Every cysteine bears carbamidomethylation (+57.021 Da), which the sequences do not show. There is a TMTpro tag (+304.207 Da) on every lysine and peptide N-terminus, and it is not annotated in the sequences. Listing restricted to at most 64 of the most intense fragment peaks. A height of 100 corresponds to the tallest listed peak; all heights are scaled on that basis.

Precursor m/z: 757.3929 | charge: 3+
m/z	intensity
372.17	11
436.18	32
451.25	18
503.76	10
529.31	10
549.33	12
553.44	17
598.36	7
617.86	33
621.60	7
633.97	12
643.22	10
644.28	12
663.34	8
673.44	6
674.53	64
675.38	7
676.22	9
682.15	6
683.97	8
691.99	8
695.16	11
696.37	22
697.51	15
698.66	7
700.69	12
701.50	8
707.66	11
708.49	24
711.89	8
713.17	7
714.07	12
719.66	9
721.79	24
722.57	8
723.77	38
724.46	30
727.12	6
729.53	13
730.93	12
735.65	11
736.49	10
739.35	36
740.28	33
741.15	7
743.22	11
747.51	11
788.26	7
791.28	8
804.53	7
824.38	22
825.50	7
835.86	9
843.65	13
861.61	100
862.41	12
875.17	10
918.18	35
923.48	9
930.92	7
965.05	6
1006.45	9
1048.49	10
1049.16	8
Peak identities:
436.18  y3 +NM(+15.99)R
549.33  y4 +L
696.37  y5 +F
824.38  y6 +Q
923.48  y7 +V
804.53  y13^2
663.34  b4
1006.45  b7 +EDV
553.44  b8^2 +V
617.86  b9^2 +E
674.53  b10^2 +L
723.77  b11^2 +V
861.61  b13^2 +QF
918.18  b14^2 +L
1048.49  b16^2 +NM(+15.99)
673.44  y11-18^2
825.50  y6 isotope
Interpretation: GSVDEDVVELVQFLNM(+15.99)R, 0.99
Chemical formula: C92[13C]7H161N23[15N]2O33S
Calculated monoisotopic mass: 2269.1585 Da
Precursor error: -0.7 ppm
Cleavages seen: 10 of 16
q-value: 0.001
Organism: Homo sapiens
Observed mass: 2269.157 Da

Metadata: Organism of origin: Homo sapiens. Sample conditions: material: retina (macular punch inferior to fovea); mixed in multiplex: post-mortem interval 12 h and 18 h, 7 donors; fraction: high pH fraction 25% acetonitrile. The peptides result from digestion with trypsin. Spectra were acquired by CID fragmentation; the instrument was Orbitrap Eclipse. Low-resolution MS/MS; allow 0.5 m/z on fragment masses.